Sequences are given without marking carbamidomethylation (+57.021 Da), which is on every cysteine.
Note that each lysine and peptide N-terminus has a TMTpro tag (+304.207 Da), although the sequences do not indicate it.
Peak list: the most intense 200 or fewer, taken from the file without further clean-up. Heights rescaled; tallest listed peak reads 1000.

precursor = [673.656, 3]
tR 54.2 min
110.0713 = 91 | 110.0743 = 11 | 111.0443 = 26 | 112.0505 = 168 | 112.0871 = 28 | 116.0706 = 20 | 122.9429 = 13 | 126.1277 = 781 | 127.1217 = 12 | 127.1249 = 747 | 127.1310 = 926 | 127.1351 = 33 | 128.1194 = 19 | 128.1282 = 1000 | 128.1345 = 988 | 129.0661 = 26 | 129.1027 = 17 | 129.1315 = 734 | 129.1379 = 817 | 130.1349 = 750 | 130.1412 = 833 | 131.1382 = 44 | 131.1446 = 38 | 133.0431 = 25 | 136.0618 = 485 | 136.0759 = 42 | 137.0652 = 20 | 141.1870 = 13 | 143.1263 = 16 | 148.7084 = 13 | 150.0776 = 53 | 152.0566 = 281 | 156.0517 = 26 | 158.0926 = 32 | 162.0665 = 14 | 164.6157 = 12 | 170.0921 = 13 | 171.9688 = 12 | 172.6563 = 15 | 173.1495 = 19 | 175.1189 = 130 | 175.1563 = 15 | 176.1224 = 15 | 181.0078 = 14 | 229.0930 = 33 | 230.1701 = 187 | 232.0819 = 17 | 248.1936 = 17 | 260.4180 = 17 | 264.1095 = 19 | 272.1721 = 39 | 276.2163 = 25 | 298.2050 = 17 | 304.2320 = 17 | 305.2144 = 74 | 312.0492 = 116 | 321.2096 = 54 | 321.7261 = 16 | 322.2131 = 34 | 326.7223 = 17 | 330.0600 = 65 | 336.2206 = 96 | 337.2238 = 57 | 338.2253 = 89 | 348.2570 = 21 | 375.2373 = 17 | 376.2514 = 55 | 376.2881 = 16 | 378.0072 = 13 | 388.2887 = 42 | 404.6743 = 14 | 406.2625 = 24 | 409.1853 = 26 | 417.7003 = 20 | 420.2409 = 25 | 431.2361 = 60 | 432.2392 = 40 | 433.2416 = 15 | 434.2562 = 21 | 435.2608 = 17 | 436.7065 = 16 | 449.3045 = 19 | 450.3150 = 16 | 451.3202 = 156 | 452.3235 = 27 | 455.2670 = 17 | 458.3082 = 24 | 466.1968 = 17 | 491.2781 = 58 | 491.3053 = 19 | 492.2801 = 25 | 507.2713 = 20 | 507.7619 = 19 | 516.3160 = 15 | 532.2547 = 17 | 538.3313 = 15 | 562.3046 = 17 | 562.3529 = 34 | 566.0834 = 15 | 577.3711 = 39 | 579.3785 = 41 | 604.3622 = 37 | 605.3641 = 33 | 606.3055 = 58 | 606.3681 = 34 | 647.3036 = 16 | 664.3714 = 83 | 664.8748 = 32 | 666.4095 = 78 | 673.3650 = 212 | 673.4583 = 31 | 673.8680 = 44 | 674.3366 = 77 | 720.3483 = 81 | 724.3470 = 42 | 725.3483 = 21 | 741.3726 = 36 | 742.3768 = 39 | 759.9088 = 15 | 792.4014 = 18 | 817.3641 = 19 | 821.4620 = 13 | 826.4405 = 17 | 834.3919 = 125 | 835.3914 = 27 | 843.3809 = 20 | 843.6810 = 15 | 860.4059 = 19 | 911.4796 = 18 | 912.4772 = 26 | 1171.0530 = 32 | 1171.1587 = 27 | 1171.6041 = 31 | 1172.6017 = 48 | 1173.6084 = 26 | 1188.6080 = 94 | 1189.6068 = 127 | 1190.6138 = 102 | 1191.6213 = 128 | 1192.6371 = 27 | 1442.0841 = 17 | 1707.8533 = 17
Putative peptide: ADDNNMGNGCSQK - very strong
Formula: C67[13C]14H133N21[15N]4O30S2
Monoisotopic mass: 2017.9443 Da
Matched intensity: 64%
Backbone bonds with an ion: 9 of 12
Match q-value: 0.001
Protein match: Atrial natriuretic peptide-converting enzyme (CORIN, Q9Y5Q5)
Residues: 25-37
Protein's organism: Homo sapiens
Peak assignments: 451.32 (y1 +K); 579.38 (y2 +Q); 666.41 (y3 +S); 826.44 (y4 +C); 376.25 (b1 +A); 491.28 (b2 +D); 606.31 (b3 +D); 720.35 (b4 +N); 834.39 (b5 +N); 562.35 (y2-NH3); 817.36 (b5-NH3); 348.26 (a1); 133.04 (imm C(cam)); 305.21 (cleaved tag); 126.13 (reporter ion); 127.12 (reporter ion); 127.12 (reporter ion); 127.13 (reporter ion); 127.14 (reporter ion); 128.13 (reporter ion); 128.13 (reporter ion); 129.13 (reporter ion); 129.14 (reporter ion); 130.13 (reporter ion); 130.14 (reporter ion); 131.14 (reporter ion); 131.14 (reporter ion); 452.32 (y1 M+1); 492.28 (b2 M+1); 835.39 (b5 M+1)

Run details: Organism of origin: Homo sapiens. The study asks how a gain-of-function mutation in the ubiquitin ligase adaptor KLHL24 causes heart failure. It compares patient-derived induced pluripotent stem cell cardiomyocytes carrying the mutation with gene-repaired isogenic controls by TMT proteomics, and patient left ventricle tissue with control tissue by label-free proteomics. Peptides were produced with trypsin as the protease. The mass spectrometer used was Orbitrap Exploris 480, with HCD as the fragmentation method.